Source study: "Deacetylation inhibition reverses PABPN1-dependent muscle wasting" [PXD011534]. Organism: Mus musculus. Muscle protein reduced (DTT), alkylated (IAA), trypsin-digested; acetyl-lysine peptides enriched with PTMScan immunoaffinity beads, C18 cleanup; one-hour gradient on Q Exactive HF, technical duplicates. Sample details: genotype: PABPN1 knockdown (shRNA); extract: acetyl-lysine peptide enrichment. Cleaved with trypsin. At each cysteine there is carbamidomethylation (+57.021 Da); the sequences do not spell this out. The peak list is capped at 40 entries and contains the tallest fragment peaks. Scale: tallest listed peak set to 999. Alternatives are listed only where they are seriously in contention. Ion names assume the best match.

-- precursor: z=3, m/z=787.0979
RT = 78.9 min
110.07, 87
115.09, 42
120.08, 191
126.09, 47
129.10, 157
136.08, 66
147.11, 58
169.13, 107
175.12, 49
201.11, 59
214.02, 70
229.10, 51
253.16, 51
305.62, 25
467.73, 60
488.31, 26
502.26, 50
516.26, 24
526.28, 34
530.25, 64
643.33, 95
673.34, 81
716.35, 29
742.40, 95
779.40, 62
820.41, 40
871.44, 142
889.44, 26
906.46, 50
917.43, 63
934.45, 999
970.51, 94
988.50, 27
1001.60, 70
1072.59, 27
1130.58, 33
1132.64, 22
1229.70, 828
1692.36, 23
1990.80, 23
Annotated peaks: 147.11: y1+; 488.31: y4+; 1001.60: y8+; 1132.64: y9+; 1229.70: y10+; 526.28: b5+; 673.34: b6+; 820.41: b7+; 934.45: b8+; 467.73: b8++; 516.26: b9++; 1130.58: b10+; 129.10: y1-H2O+; 917.43: b8-NH3+; 906.46: a8+; 201.11: internal PM-CO; 229.10: internal PM; 530.25: internal PMMK(ac); 643.33: internal PMMK(ac)L; 742.40: internal PMMK(ac)LV; 110.07: Imm-H; 120.08: Imm-F; 126.09: Imm-K(ac)-NH3
Ranking:
- FAGLHFFNPVPMMK(ac)LVEVIK - 90%
Modified residues: acetylation on K14 | Chemical formula: C114H175N25O25S2 | Monoisotopic mass: 2358.2632 Da | Matched intensity: 78% | Backbone bonds with an ion: 10 of 19 | Protein: Hydroxyacyl-coenzyme A dehydrogenase, mitochondrial (Hadh, Q61425) | Residues: 166-185 | Species: Mus musculus | Precursor neutral mass: 2358.272 Da